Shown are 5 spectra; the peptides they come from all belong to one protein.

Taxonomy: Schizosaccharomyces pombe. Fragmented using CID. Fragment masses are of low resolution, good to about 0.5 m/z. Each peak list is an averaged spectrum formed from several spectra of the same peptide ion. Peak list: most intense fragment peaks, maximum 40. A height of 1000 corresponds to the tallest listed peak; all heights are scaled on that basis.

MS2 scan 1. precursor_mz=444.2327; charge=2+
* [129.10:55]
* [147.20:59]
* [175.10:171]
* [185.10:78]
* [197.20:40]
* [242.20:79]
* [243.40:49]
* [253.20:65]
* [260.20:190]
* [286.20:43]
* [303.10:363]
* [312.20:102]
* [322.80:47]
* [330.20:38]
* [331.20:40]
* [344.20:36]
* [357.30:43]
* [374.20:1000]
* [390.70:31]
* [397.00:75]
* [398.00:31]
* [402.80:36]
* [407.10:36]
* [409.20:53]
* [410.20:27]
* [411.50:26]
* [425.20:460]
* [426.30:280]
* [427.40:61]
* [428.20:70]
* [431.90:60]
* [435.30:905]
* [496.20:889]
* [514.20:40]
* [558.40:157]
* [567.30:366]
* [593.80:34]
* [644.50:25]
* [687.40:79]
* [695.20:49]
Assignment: EAELAAQR
Confidence in the match: 0.99
Peak identities: 175.10 [y1], 286.20 [y2-NH3], 303.10 [y2], 312.20 [b3-H2O], 330.20 [b3], 344.20 [y6 2+], 374.20 [y3], 425.20 [b4-H2O], 428.20 [y4-NH3], 435.30 [precursor-H2O 2+], 496.20 [b5-H2O], 514.20 [b5], 558.40 [y5], 567.30 [b6-H2O], 687.40 [y6]

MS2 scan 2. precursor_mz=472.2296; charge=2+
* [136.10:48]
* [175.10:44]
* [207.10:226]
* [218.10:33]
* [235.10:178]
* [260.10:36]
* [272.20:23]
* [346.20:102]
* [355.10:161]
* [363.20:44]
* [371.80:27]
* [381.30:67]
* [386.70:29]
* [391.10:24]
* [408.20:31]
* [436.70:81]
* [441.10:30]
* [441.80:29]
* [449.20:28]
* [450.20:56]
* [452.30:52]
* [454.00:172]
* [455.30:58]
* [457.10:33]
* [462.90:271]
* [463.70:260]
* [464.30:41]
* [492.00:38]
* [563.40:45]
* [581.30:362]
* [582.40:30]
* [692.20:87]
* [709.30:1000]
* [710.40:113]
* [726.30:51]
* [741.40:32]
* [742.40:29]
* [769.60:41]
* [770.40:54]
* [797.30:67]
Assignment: AYQEAYAK
Confidence in the match: 0.99
Peak identities: 136.10 [imm. Y], 207.10 [a2], 235.10 [b2], 346.20 [b3-NH3 or y6-H2O 2+], 355.10 [y6 2+], 381.30 [y3], 436.70 [y7 2+], 452.30 [y4], 581.30 [y5], 582.40 [y5 13C], 709.30 [y6], 710.40 [y6 13C], 726.30 [b6], 797.30 [b7]

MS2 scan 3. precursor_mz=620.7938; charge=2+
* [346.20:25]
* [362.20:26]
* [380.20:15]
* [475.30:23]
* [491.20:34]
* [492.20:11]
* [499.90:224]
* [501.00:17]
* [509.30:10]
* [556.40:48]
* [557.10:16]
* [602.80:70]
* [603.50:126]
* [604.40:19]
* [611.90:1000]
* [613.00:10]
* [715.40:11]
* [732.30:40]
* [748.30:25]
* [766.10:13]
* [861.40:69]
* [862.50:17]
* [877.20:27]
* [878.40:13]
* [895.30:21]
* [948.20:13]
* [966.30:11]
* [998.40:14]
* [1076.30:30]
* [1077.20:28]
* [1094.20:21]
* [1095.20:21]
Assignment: ELHEQEEAQK
Confidence in the match: 0.99
Peak identities: 346.20 [y3], 362.20 [b3-H2O], 380.20 [b3], 475.30 [y4], 491.20 [b4-H2O], 492.20 [b4-H2O 13C], 499.90 [y8 2+], 556.40 [y9 2+], 611.90 [precursor-H2O 2+], 732.30 [y6], 748.30 [b6-H2O], 861.40 [y7], 862.50 [y7 13C], 895.30 [b7]

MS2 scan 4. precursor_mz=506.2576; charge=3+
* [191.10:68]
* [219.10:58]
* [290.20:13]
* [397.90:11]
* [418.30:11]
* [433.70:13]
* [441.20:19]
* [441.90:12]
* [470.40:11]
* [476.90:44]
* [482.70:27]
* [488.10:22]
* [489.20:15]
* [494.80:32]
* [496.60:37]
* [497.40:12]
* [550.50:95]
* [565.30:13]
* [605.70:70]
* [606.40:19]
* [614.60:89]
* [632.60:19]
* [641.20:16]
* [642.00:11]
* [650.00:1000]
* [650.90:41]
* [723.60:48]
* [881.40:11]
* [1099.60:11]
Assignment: AFAQFASYIHAYK
Confidence in the match: 0.99
Peak identities: 219.10 [b2], 290.20 [b3], 476.90 [y8 2+], 482.70 [y12 3+], 550.50 [y9 2+], 565.30 [b5], 614.60 [y10 2+], 650.00 [y11 2+], 723.60 [y12 2+], 1099.60 [y9]

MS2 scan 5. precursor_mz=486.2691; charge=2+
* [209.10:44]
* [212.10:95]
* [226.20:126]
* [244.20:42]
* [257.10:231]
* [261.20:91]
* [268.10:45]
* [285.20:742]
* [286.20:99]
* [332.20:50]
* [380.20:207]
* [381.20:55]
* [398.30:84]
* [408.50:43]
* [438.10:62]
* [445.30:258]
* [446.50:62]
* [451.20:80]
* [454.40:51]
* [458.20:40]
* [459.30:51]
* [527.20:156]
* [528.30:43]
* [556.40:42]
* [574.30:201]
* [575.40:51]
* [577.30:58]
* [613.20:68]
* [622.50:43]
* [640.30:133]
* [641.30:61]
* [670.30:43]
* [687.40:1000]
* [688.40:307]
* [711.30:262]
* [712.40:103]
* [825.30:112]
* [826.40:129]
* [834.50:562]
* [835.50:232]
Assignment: HFIELANK
Confidence in the match: 0.99
Peak identities: 244.20 [y2-NH3], 257.10 [a2], 261.20 [y2], 268.10 [b2-NH3], 285.20 [b2], 332.20 [y3], 380.20 [b3-H2O], 398.30 [b3], 445.30 [y4], 527.20 [b4], 528.30 [b4 13C], 556.40 [y5-H2O], 574.30 [y5], 575.40 [y5 13C], 640.30 [b5], 641.30 [b5 13C], 670.30 [y6-NH3], 687.40 [y6], 688.40 [y6 13C], 711.30 [b6], 712.40 [b6 13C], 825.30 [b7], 834.50 [y7], 835.50 [y7 13C]

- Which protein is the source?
  Eukaryotic translation initiation factor 3 subunit A (tif32, O74760).

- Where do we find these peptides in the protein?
  HFIELANK (93-100), EAELAAQR (582-589), AFAQFASYIHAYK (736-748), AYQEAYAK (758-765), ELHEQEEAQK (808-817).

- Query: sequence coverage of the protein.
  They cover 5% of the protein, 47 of its 932 residues.